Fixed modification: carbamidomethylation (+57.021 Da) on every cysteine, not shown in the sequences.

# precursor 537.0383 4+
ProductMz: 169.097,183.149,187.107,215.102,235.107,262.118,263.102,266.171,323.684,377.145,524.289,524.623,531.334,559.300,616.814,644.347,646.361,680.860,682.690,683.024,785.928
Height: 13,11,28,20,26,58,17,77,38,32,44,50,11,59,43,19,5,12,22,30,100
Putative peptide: VDFNVPLKDGVVTDDTRVR
Estimated confidence: 90%
Close rivals: nothing close
Modified residues: none
Chemical formula: C93H153N27O31
Theoretical neutral mass: 2144.1226 Da
Matched intensity: 97%
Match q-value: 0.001
Measured neutral mass: 2144.124 Da
Order taken from the database: F3-V5, P6-L7, G10-D14, T16-R19
Annotation: 785.928 [y14++]; 266.171 [y4++]; 559.300 [y10++]; 262.118 [internal FN]; 524.623 [y14+++ 13C]; 524.289 [y14+++]; 616.814 [y11++]; 323.684 [y5++]; 377.145 [internal DFN]; 683.024 [y18+++ 13C]; 187.107 [a2]; 235.107 [internal DF-CO]; 682.690 [y18+++]; 215.102 [b2]; 644.347 [y17+++]; 263.102 [internal DF]; 680.860 [y12++]; 531.334 [y4]; 646.361 [y5]

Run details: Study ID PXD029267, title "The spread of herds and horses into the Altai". The digest was prepared with trypsin. Spectra from Q Exactive HF.